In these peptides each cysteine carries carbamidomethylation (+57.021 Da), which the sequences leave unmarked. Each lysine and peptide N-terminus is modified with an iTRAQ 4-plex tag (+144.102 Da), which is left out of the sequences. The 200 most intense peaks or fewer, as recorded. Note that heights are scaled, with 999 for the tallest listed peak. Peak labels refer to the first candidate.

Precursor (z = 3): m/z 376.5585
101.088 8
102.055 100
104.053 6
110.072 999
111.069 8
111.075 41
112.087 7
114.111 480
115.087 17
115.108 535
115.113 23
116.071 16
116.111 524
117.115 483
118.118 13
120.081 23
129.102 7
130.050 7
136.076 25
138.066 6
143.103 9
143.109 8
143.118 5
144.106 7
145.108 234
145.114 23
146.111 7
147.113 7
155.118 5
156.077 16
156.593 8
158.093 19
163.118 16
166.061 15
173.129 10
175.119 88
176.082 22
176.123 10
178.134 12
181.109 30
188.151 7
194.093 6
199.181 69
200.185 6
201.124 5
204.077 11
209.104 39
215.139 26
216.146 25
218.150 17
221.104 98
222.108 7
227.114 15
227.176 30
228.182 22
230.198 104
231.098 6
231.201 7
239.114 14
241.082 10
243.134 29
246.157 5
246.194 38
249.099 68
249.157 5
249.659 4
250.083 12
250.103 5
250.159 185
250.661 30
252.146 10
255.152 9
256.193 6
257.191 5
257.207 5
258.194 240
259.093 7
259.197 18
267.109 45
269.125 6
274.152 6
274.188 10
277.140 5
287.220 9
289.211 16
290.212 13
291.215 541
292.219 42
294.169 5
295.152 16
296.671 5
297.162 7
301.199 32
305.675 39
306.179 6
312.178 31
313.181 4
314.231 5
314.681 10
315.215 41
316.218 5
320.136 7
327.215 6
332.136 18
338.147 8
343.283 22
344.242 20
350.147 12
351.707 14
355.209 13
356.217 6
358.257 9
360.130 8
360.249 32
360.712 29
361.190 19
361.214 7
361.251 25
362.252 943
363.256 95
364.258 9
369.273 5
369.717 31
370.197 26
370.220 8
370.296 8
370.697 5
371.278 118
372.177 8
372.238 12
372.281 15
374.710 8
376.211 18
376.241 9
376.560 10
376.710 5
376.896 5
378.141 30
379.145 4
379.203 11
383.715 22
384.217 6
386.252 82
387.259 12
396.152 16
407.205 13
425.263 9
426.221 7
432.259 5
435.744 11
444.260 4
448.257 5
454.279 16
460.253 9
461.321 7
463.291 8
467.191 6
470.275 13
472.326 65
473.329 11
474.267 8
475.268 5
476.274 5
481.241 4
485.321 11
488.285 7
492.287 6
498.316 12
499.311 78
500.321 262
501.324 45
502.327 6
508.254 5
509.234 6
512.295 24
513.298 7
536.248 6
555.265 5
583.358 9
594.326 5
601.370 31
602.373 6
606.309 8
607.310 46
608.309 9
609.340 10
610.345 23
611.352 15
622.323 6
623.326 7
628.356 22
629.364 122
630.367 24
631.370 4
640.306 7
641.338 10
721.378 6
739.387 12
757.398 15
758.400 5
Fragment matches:
y1 +K 291.215
y2 +A 362.252
y3 +H 499.311
y3++ 250.159
y4 +E 628.356
y4++ 314.681
y5 +E 757.398
y5++ 379.203
y6++ +L 435.744
b1 +L 258.194
b2 +L 371.278
b3 +E 500.321
b4 +E 629.364
b5++ +H 383.715
y1-NH3 274.188
y2-H2O 344.242
y4-H2O 610.345
y4-H2O++ 305.675
y5-H2O 739.387
y5-H2O++ 370.197
b5-H2O++ 374.710
a1 230.198
a2 343.283
a3 472.326
a4 601.370
p+++ 376.560
internal HA-CO 181.109
internal HA 209.104
internal LE-CO 215.139
internal EE-CO 231.098
internal EH-CO 239.114
internal EE-H2O 241.082
internal LE 243.134
internal EH-H2O 249.099
internal EE 259.093
internal EH 267.109
internal EHA-H2O 320.136
internal EHA 338.147
internal LEE 372.177
internal EEH-H2O 378.141
internal EEH 396.152
internal EEHA 467.191
internal LEEH 509.234
imm(E) 102.055
imm(H) 110.072
cleaved tag 145.108
reporter ion 114.111
reporter ion 115.108
reporter ion 115.113
reporter ion 116.111
reporter ion 117.115
imm(H) iso1 111.075
reporter ion iso1 118.118
cleaved tag iso1 146.111
a1 iso1 231.201
y3++ iso1 250.661
b1 iso1 259.197
y1 iso1 292.219
y4-H2O++ iso1 306.179
y2 iso1 363.256
y2 iso2 364.258
y5-H2O++ iso1 370.697
b2 iso1 372.281
p+++ iso1 376.896
internal EEH-H2O iso1 379.145
b5++ iso1 384.217
a3 iso1 473.329
b3 iso1 501.324
b3 iso2 502.327
a4 iso1 602.373
y4-H2O iso1 611.352
b4 iso1 630.367
b4 iso2 631.370
y5 iso1 758.400
Candidate sequences:
#1 LLEEHAK (0.99)
Monoisotopic mass: 1126.6590 Da; Precursor mass error: -4.7 ppm; Matched intensity: 80%; Bonds covered: 6 of 6; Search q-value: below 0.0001; Precursor neutral mass: 1126.654 Da; Residues the ladder does not order: none

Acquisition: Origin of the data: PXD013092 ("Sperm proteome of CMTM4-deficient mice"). Sample: Mus musculus. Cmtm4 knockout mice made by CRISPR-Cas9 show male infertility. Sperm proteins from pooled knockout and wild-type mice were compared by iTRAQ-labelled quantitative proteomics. The sample: material: sperm; itraq mix: Cmtm4 knockout and wild type. Digestion of the proteins employed trypsin. Instrument | Q Exactive.